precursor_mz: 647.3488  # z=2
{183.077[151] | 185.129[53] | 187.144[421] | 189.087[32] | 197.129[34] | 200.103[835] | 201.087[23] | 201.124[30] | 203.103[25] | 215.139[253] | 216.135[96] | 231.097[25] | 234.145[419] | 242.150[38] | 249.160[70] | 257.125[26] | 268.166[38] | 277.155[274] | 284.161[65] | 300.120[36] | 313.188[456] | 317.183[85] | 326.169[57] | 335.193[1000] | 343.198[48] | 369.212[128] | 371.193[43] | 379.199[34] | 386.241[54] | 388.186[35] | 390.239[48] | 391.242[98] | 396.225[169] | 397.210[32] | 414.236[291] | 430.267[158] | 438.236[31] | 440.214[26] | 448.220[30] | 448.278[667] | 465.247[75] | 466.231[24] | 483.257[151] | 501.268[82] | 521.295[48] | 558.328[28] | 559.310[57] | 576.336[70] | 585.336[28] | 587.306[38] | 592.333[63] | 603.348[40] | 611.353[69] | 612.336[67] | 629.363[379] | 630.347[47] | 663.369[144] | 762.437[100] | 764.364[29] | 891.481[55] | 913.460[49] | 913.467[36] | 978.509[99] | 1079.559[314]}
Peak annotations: 234.145 is y2 +SK; 335.193 is y3 +T; 521.295 is y5 +SV; 592.333 is y6 +A; 663.369 is y7 +A; 762.437 is y8 +V; 891.481 is y9 +E; 978.509 is y10 +S; 1079.559 is y11 +T; 215.139 is b2 +TI; 216.135 is y2-H2O; 317.183 is y3-H2O; 197.129 is b2-H2O; 187.144 is a2; 242.150 is int. VAA; 371.193 is int. EVAA
Proposed peptide: TITSEVAASVTSK
Est. probability: 99%
Modified residues: none
Calculated mass: 1292.6824 Da
Intensity explained: 38%
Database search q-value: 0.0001
Species: Saccharomyces cerevisiae
Measured neutral mass: 1292.683 Da
Residues whose order the peaks leave open: T1-I2, S9-V10, S12-K13

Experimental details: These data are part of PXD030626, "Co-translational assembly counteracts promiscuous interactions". The sample is from Saccharomyces cerevisiae. Sample details: material: affinity pull-down eluate. The digestion used trypsin. Which instrument? Orbitrap Fusion Lumos. Fragments with a clear isotope pattern were recalculated as singly charged ions.